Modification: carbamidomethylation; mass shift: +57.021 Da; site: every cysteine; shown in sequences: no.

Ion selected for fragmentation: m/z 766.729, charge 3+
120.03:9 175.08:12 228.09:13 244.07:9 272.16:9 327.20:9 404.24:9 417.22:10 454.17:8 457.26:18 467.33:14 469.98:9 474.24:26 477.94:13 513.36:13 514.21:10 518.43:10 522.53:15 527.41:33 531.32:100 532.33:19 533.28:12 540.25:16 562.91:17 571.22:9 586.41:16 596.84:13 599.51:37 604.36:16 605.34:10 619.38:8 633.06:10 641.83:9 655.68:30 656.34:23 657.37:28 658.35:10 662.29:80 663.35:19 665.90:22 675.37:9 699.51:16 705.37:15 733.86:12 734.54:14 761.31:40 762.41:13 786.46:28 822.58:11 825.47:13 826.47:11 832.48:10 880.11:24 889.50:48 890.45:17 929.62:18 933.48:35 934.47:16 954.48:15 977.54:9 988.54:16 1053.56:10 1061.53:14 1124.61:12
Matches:
#1 TTTHVDGLLDALQFEAEGRPK - 99%
Molecular formula: C100H160N28O34
Matched intensity: 42%
Backbone bonds with an ion: 14 of 20
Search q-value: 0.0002
Residues whose order the peaks leave open: T1-H4, G7-L8, G18-R19, P20-K21
Fragment matches:
120.03 9 imm. F
175.08 12 a2
228.09 13 unknown
244.07 9 y2
272.16 9 unknown
327.20 9 unknown
404.24 9 unknown
417.22 10 unknown
454.17 8 unknown
457.26 18 y4
467.33 14 y8²⁺
469.98 9 b9²⁺
474.24 26 unknown
477.94 13 unknown
513.36 13 unknown
514.21 10 unknown
518.43 10 b10-H2O²⁺
522.53 15 unknown
527.41 33 b10²⁺
531.32 100 y9²⁺
532.33 19 unknown
533.28 12 unknown
540.25 16 b5
562.91 17 b11²⁺
571.22 9 unknown
586.41 16 y5
596.84 13 unknown
599.51 37 unknown
604.36 16 unknown
605.34 10 unknown
619.38 8 b12²⁺
633.06 10 unknown
641.83 9 unknown
655.68 30 unknown
656.34 23 unknown
657.37 28 y6
658.35 10 y6 iso1
662.29 80 unknown
663.35 19 unknown
665.90 22 unknown
675.37 9 unknown
699.51 16 unknown
705.37 15 unknown
733.86 12 unknown
734.54 14 unknown
761.31 40 unknown
762.41 13 unknown
786.46 28 y7
822.58 11 y15²⁺
825.47 13 b8
826.47 11 unknown
832.48 10 unknown
880.11 24 y16²⁺
889.50 48 unknown
890.45 17 unknown
929.62 18 y17²⁺
933.48 35 y8
934.47 16 y8 iso1
954.48 15 unknown
977.54 9 unknown
988.54 16 unknown
1053.56 10 b10
1061.53 14 y9
1124.61 12 b11

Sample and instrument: Species in the dataset: Rhizobium sp. Leaf68 and Sphingomonas sp. Leaf257. The digestion used trypsin. Setup: Orbitrap Fusion, HCD. MS2 resolution: low (0.5 m/z tolerance).